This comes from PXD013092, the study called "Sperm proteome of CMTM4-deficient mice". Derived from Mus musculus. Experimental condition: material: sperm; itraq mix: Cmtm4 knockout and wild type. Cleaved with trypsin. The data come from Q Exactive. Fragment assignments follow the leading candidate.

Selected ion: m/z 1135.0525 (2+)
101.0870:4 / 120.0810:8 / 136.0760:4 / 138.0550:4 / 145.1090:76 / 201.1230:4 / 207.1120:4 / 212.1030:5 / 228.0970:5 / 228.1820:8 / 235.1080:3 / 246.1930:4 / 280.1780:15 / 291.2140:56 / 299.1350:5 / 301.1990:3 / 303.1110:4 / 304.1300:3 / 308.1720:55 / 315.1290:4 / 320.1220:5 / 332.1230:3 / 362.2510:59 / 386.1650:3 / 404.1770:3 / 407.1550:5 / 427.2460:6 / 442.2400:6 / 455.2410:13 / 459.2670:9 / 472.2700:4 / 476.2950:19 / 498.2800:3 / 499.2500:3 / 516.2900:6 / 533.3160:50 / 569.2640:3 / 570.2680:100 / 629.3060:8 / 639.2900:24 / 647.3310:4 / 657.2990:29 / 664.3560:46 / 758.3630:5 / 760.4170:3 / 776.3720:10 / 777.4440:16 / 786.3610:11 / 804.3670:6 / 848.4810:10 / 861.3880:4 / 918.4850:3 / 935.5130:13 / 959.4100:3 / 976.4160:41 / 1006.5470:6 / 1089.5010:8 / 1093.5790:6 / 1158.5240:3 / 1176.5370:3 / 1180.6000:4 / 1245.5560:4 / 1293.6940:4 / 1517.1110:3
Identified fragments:
  120.0810 imm F
  136.0760 imm Y
  145.1090 tag ion
  201.1230 int LS
  207.1120 int SF-CO
  235.1080 int SF
  280.1780 a1
  291.2140 y1
  303.1110 int MGN
  308.1720 b1
  320.1220 int FGD
  362.2510 y2
  407.1550 int DSFG
  427.2460 a2
  455.2410 b2
  459.2670 y3-NH3
  476.2950 y3
  516.2900 y4-NH3
  533.3160 y4
  570.2680 b3
  629.3060 a4
  639.2900 b4-H2O
  647.3310 y5-NH3
  657.2990 b4
  664.3560 y5
  760.4170 y6-NH3
  776.3720 a5
  777.4440 y6
  786.3610 b5-H2O
  804.3670 b5
  848.4810 y7
  861.3880 b6
  918.4850 y8-NH3
  935.5130 y8
  976.4160 b7
  1006.5470 y9
  1089.5010 b8
  1093.5790 y10
  1158.5240 b9-H2O
  1176.5370 b9
  1180.6000 y11
  1245.5560 b10-H2O
  1293.6940 y12
Assignment: (itraq4)-YFDSFGDLSSASAIMGNAK(itraq4)
Conf.: very strong
Chemical formula: C95[13C]6H153N23[15N]2O32S | Calculated mass: 2268.0976 Da | Precursor error: -3.2 ppm | Matched intensity: 90% | Cleavages seen: 18 of 18 | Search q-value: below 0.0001